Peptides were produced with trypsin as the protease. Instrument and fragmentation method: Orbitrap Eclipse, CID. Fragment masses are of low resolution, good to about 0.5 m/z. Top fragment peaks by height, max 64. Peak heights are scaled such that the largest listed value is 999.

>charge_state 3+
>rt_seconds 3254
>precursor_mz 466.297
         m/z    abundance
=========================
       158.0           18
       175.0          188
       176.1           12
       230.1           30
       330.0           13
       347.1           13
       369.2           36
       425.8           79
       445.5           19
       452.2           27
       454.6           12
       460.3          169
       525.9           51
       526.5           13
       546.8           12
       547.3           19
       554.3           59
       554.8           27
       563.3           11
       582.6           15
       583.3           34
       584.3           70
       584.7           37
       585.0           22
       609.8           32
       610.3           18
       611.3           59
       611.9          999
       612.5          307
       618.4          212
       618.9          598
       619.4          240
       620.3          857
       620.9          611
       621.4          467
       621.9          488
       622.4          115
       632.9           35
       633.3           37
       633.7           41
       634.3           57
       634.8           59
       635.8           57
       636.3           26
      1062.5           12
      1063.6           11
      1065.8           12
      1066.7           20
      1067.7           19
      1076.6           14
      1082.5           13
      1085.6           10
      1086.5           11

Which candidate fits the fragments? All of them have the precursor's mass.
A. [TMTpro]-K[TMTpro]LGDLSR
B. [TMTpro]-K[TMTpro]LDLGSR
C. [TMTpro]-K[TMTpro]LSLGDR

Candidate C.

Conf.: probable
Matched peaks: [(175.0, "y1"), (369.2, "b1++"), (425.8, "b2++"), (525.9, "b4++"), (547.3, "y5"), (554.3, "b5++"), (611.9, "b6++")]